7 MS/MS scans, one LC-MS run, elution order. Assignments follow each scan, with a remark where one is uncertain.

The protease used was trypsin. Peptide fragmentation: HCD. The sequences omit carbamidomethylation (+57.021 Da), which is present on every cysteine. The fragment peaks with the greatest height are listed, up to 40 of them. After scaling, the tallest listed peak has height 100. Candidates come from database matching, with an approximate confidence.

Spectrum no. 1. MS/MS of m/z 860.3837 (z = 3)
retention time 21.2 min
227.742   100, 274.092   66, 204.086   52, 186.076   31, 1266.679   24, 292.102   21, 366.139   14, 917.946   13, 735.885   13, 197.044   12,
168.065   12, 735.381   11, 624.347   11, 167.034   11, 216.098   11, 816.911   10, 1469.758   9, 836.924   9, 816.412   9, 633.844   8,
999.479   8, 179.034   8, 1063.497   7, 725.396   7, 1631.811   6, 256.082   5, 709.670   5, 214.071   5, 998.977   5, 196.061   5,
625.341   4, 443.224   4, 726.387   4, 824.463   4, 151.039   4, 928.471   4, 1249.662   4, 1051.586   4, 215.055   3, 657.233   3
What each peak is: no ion series assigned
Putative IDs: no reliable match

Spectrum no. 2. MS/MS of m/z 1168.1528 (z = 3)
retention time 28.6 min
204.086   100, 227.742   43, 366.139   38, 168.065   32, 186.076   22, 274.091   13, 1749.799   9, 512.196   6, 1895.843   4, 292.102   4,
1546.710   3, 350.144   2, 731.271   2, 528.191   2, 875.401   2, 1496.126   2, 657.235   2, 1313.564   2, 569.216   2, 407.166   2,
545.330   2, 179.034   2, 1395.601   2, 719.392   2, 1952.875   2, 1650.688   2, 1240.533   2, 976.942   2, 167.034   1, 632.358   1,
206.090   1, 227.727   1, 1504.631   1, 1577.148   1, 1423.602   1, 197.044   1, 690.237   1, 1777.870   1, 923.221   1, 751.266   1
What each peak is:
- 545.330: y(5)
- 632.358: y(6) +S
- 719.392: y(7) +S
- 168.065: ox HexNAc-2H2O
- 186.076: ox HexNAc-H2O
- 204.086: ox HexNAc
- 366.139: ox HexHexNAc
- 512.196: ox HexHexNAcFuc
- 528.191: ox Hex2HexNAc
- 875.401: Y1²⁺
- 976.942: Y2²⁺
- 1546.710: Y0
- 1749.799: Y1
- 1895.843: Y1+Fuc
- 1952.875: Y2
Putative IDs:
* GNYSCFVSSPSITK plus an N-glycan near 1956 Da; its composition is open, 90%

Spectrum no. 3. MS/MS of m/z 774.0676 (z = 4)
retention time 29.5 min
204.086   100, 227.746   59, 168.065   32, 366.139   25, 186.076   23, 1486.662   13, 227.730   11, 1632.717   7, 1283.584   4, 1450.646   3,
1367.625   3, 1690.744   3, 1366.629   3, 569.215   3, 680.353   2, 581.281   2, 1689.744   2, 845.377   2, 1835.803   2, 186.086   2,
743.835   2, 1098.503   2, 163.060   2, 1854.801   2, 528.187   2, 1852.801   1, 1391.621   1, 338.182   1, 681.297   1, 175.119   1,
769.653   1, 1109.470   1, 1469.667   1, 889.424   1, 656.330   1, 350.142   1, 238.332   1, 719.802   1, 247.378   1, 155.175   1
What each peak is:
- 175.119: y(1) +R
- 338.182: y(2) +Y
- 581.281: y(4) +GW
- 680.353: y(5) +V
- 1098.503: y(9)
- 186.086: b(2) +NA
- 1109.470: b(10)
- 168.065: ox HexNAc-2H2O
- 186.076: ox HexNAc-H2O
- 204.086: ox HexNAc
- 366.139: ox HexHexNAc
- 528.187: ox Hex2HexNAc
- 743.835: Y1²⁺
- 845.377: Y2²⁺
- 1283.584: Y0
- 1486.662: Y1
- 1632.717: Y1+Fuc
- 1689.744: Y2
- 1835.803: Y2+Fuc
- 1690.744: Y2 iso1
Putative IDs:
* N(HexNAc5Hex4Fuc1)ATGMEVGWYR, 90%
Modified residues: an N-glycan of composition HexNAc5Hex4Fuc1 on N1
Intensity explained: 70%
Order taken from the database: N1-A2, T3-E6, G8-W9

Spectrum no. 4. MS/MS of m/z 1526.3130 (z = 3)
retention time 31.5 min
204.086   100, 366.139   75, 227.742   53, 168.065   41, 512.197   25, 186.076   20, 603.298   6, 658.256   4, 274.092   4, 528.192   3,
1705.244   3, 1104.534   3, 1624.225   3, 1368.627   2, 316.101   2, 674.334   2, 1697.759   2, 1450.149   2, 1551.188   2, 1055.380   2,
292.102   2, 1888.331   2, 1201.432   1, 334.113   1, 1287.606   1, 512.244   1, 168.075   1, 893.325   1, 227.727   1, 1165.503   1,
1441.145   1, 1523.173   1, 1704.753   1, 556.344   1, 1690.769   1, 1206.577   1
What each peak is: no ion series assigned
Putative IDs: not identified

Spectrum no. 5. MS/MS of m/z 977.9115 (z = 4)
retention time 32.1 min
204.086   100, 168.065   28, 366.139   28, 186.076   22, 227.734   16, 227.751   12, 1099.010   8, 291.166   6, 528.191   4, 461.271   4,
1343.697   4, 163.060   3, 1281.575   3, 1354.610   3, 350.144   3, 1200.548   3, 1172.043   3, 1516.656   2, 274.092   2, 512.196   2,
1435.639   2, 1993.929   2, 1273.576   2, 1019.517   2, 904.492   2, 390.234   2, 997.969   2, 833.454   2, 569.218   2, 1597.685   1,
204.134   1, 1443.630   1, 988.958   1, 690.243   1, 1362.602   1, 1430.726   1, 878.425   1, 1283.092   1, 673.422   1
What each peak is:
- 204.134: y(2) +GK
- 291.166: y(3) +S
- 390.234: y(4) +V
- 461.271: y(5) +A
- 673.422: y(7) +LV
- 833.454: y(8) +C
- 904.492: y(9) +A
- 1019.517: y(10) +D
- 1343.697: y(13) +PNL
- 1430.726: y(14) +S
- 168.065: ox HexNAc-2H2O
- 186.076: ox HexNAc-H2O
- 204.086: ox HexNAc
- 366.139: ox HexHexNAc
- 512.196: ox HexHexNAcFuc
- 528.191: ox Hex2HexNAc
- 1099.010: Y1²⁺
- 1172.043: Y1+Fuc²⁺
- 1200.548: Y2²⁺
- 1273.576: Y2+Fuc²⁺
- 1281.575: Y3²⁺
- 1362.602: Y4²⁺
- 1443.630: Y5²⁺
- 1993.929: Y0
Putative IDs:
* TNSTCSPNLDACLVAVSGK plus an N-glycan near 1915 Da; its composition is open, 90%

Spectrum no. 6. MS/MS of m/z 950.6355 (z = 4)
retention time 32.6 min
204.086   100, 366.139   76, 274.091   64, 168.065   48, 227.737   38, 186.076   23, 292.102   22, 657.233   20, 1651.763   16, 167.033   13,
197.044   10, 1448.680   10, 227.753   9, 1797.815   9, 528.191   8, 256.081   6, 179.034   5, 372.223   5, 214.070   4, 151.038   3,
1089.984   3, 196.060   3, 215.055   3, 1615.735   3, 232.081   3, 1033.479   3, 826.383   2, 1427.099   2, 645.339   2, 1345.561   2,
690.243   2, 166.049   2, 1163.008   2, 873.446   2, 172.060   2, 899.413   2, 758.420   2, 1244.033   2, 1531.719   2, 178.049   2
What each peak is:
- 372.223: y(4)
- 645.339: y(6) +CI
- 758.420: y(7) +L
- 873.446: y(8) +D
- 1033.479: y(9) +C
- 168.065: ox HexNAc-2H2O
- 186.076: ox HexNAc-H2O
- 204.086: ox HexNAc
- 274.091: ox NeuAc-H2O
- 292.102: ox NeuAc
- 366.139: ox HexHexNAc
- 528.191: ox Hex2HexNAc
- 657.233: ox HexHexNAcNeuAc
- 826.383: Y1²⁺
- 899.413: Y1+Fuc²⁺
- 1089.984: Y4²⁺
- 1448.680: Y0
- 1651.763: Y1
- 1797.815: Y1+Fuc
Putative IDs:
* N(HexNAc4Hex5Fuc1NeuAc2)STLCDLCIGPAK, 90%
Modified residues: an N-glycan of composition HexNAc4Hex5Fuc1NeuAc2 on N1
Intensity explained: 78%
Order taken from the database: N1-L4, C8-I9, G10-K13

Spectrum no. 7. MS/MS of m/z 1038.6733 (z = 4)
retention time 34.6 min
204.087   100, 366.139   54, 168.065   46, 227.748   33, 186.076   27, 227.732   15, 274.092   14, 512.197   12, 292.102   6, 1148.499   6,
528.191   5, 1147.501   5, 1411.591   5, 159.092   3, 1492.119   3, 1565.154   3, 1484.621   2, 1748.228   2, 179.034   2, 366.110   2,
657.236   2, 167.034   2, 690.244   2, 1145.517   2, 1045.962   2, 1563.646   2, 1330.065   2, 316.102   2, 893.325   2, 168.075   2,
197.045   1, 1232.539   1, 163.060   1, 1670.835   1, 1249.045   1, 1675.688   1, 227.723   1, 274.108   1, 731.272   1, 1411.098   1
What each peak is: no ion series assigned
Putative IDs: no confident match